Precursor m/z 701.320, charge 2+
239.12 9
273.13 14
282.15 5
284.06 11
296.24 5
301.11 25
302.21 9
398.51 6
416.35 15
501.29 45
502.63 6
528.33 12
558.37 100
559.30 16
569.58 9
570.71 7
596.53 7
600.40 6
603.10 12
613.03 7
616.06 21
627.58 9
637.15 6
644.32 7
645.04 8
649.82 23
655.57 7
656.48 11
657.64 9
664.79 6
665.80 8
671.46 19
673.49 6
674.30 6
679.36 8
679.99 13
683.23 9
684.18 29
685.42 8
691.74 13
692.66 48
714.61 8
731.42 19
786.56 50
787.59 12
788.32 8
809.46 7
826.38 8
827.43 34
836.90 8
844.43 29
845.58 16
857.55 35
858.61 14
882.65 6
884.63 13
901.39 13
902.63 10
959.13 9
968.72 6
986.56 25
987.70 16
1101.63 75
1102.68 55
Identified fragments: a2 (273.13) | b2 (301.11) | b3 (416.35) | y4 (501.29) | b4-17 (528.33) | y5 (558.37) | y5 isotope (559.30) | y11^2 (644.32) | y6 (671.46) | precursor-18^2 (692.66) | b6 (731.42) | y7 (786.56) | y7 isotope (787.59) | b7-18 (826.38) | b7-17 (827.43) | b7 (844.43) | b7 isotope (845.58) | y8 (857.55) | y8 isotope (858.61) | b8 (901.39) | y9 (986.56) | y9 isotope (987.70) | y10 (1101.63) | y10 isotope (1102.68)
What it could be: {"NWDEADIGPWAK": 0.99}
Mods: none
Formula: C64H88N16O20
Calculated mass: 1400.6361 Da
Bonds covered: 8 of 11
Organism: Homo sapiens
Neutral mass: 1400.625 Da
Cleavage: one end was not made by the enzyme
Stretches of unproven order: P9-K12

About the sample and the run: Source species: Homo sapiens. Digested with trypsin. The spectra come from LTQ Orbitrap Velos, and fragmentation was by CID. MS2 resolution: low (0.5 m/z tolerance).